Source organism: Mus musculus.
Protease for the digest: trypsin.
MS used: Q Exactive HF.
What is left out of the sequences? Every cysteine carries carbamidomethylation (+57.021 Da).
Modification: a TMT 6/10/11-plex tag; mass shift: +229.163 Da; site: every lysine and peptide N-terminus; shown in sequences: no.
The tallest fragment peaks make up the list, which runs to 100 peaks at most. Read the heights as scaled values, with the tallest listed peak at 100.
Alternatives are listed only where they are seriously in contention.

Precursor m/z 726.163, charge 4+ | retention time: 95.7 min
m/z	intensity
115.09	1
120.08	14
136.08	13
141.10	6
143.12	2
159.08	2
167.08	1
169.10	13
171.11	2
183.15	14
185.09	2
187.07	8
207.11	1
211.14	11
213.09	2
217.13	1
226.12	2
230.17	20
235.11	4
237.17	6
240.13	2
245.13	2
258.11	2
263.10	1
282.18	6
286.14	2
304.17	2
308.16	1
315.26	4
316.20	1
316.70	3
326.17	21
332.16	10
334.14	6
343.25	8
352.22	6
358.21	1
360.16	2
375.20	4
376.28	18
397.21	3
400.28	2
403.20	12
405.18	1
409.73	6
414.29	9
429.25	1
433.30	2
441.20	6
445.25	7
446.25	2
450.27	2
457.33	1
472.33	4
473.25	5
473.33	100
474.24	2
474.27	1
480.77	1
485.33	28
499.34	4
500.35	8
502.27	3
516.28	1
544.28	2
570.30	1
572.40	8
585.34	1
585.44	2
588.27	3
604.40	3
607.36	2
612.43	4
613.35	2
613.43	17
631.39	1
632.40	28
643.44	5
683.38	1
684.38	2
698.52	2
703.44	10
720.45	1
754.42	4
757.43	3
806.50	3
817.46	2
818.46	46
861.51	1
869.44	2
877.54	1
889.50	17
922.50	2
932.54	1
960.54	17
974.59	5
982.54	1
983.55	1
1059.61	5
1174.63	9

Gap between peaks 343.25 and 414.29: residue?
The observed gap, 71.04, agrees with the residue mass of alanine (A), 71.04.

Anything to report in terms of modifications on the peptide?
Nope.

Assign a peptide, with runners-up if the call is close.
IAAFADAAVDPIDFPLAPAYAVPK, 0.99

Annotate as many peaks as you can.
F immonium (120.08) | Y immonium (136.08) | AP-CO internal (141.10) | AV-CO internal (143.12) | AD-CO internal (159.08) | AP internal (169.10) | AV internal (171.11) | PI-CO internal (183.15) | DP-CO internal (185.09) | AD internal (187.07) | AY-CO internal (207.11) | PI internal (211.14) | DP internal (213.09) | FP-CO internal (217.13) | cleaved tag (230.17) | AY internal (235.11) | y2++ (237.17) | APA internal (240.13) | FP internal (245.13) | ADA internal (258.11) | DF internal (263.10) | PLA internal (282.18) | AVD internal (286.14) | a1 (315.26) | DPI internal (326.17) | PAY internal (332.16) | FAD internal (334.14) | b1 (343.25) | FPL internal (358.21) | DFP internal (360.16) | y1 (376.28) | APAY internal (403.20) | AFAD internal (405.18) | b2 (414.29) | FPLA internal (429.25) | DPID internal (441.20) | PLAPA internal (450.27) | a3 (457.33) | y2 (473.33) | b3 (485.33) | PAYAV internal (502.27) | PIDFP internal (570.30) | y3 (572.40) | a4 (604.40) | b4 (632.40) | y4 (643.44) | PIDFPL internal (683.38) | b5 (703.44) | y5 (806.50) | b6 (818.46) | a7 (861.51) | y6 (877.54) | b7 (889.50) | a8 (932.54) | b8 (960.54) | y7 (974.59) | b9 (1059.61) | b10 (1174.63)

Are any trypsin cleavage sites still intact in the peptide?
No missed sites.